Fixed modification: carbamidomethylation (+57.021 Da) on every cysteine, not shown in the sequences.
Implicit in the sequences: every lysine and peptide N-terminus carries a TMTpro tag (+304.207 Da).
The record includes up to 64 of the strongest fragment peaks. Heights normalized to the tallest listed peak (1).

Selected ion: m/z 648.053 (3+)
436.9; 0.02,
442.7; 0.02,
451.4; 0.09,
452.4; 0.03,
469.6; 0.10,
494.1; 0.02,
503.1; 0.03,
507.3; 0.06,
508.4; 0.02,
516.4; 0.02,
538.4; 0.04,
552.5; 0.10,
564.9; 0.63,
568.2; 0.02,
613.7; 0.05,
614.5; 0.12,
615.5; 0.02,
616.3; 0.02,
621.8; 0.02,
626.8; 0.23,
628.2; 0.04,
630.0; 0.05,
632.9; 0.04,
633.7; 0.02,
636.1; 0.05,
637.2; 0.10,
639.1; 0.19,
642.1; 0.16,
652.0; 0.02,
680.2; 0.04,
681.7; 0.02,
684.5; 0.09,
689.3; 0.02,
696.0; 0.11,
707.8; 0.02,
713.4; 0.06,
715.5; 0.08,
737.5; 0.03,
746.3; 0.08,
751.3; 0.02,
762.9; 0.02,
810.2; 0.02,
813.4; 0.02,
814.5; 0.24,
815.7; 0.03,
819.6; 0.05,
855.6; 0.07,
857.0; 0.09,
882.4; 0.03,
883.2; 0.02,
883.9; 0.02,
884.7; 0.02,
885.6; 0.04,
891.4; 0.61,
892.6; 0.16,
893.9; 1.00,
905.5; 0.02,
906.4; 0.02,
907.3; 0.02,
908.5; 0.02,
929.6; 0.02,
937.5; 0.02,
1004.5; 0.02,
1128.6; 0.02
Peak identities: y1 (451.4), y2 (552.5), b4^2 (564.9), b5^2 (614.5), p-H2O^3 (642.1), b6^2 (696.0), y3 (715.5), y4 (814.5), y4+i (815.7), b2 (884.7), y5 (929.6)
Putative peptide: FKEDVYTK
Confidence in the match: 0.99
Runners-up: none
PTMs: only the fixed ones
Elemental formula: C72[13C]21H147N13[15N]6O24
Share of listed intensity explained: 30%
Bond coverage: 6 of 7
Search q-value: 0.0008
Source protein: Phosphatidylinositol-3-phosphate phosphatase MTMR1 (MTMR1, Q13613)
Location: 550-557
Protein's organism: Homo sapiens
Observed mass: 1941.137 Da
Order not fixed by the main ion series: F1-K2

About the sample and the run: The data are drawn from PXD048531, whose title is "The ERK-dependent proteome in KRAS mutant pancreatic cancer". The sample was taken from Homo sapiens. Experimental condition: material: cultured cells; health: pancreatic ductal adenocarcinoma (KRAS mutant); extract: total peptides (global proteome); multiplexed conditions: SCH772984 1 uM vs vehicle (DMSO), 1 h and 24 h; fraction: 15. The protease used was trypsin. Setup: Orbitrap Fusion Lumos, CID. Fragment tolerance: 0.5 m/z.